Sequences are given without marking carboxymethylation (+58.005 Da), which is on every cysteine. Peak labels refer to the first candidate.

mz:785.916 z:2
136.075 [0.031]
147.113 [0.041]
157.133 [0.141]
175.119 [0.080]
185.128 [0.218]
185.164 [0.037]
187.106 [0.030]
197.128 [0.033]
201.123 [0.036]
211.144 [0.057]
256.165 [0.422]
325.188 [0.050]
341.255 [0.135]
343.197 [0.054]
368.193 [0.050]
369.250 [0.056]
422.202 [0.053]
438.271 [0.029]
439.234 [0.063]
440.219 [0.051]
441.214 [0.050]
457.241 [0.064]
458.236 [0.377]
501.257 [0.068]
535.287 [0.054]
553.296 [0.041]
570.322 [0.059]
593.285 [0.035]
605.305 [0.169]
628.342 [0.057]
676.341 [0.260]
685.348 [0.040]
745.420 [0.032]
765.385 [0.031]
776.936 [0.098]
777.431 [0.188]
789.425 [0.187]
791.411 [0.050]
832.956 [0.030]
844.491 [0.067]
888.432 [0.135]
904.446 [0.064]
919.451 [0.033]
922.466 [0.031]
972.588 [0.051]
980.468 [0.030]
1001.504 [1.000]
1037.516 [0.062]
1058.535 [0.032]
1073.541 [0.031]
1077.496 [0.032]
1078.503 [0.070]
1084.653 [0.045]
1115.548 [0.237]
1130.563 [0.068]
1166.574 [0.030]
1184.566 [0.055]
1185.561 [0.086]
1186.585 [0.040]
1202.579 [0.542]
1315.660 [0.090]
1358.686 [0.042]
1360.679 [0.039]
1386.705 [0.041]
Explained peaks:
a2: 157.133
y1: 175.119
b2: 185.128
internal IS: 201.123
b3: 256.165
a4: 341.255
internal AAIS: 343.197
b4: 369.250
b5-H2O: 438.271
y4-H2O: 440.219
y4-NH3: 441.214
y4: 458.236
y9²⁺: 501.257
b6-NH3: 553.296
b6: 570.322
y11-NH3²⁺: 593.285
y5: 605.305
y6: 676.341
y13-NH3²⁺: 685.348
b8-NH3: 765.385
y7: 789.425
y8: 904.446
y9: 1001.504
y10: 1115.548
y11-H2O: 1184.566
y11-NH3: 1185.561
y11: 1202.579
y12: 1315.660
y13: 1386.705
Candidate peptides:
1) IAAISNPDIAFPGER, probability 0.99
Molecular formula: C70H111N19O22; Intensity explained: 71%; Backbone bonds with an ion: 11 of 14; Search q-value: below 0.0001

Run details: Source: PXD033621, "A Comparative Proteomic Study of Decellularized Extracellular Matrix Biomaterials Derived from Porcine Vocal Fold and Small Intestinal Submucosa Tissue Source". The specimen is from Sus scrofa. Sample details: material: vocal fold; treatment: native (not decellularized). Protease for the digest: trypsin. Spectra were acquired on Orbitrap Fusion.